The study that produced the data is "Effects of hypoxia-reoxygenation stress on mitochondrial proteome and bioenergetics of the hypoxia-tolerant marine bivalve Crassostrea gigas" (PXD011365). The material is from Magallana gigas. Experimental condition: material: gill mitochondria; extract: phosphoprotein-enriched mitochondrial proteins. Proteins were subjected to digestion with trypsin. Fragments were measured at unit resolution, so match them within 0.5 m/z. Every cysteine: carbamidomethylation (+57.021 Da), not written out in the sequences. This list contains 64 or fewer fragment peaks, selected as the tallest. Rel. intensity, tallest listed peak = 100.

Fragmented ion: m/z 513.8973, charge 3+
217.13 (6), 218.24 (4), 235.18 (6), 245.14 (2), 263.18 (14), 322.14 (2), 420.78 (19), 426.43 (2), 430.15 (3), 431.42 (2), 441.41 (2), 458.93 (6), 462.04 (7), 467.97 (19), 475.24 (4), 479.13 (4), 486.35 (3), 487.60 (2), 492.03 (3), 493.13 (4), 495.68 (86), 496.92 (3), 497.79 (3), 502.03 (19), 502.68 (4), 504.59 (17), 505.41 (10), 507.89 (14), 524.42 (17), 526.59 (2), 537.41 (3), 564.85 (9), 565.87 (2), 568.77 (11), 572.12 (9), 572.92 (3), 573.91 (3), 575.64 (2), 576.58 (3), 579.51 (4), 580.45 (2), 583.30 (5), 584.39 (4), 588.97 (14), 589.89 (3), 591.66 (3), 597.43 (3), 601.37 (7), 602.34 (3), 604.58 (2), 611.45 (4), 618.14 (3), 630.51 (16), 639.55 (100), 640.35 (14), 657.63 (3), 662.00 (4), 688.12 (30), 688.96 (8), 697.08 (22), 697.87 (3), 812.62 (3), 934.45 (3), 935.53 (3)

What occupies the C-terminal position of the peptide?
Lysine, symbol K.

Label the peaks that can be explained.
| m/z | ion |
|---|---|
| 934.45 | y7+ |
| 467.97 | y7++ |
| 524.42 | y8++ |
| 588.97 | y9++ |
| 639.55 | y10++ |
| 697.08 | y11++ |
| 263.18 | b2+ |
| 502.03 | b8++ |
| 630.51 | y10-H2O++ |
| 245.14 | b2-H2O+ |
| 235.18 | a2+ |
| 688.12 | y11-H2O++ or b11-H2O++ |
| 507.89 | precursor-H2O+++ |

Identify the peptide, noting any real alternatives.
FDTEIPYHCTEK
Conf.: 0.99
Other possibilities: -

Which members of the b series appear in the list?
b2 and b8.

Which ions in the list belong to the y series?
y7, y8, y9, y10 and y11.

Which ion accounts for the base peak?
m/z 639.55 is identified as y10++, representing the last 10 residues (TEIPYHCTEK), charge 2+.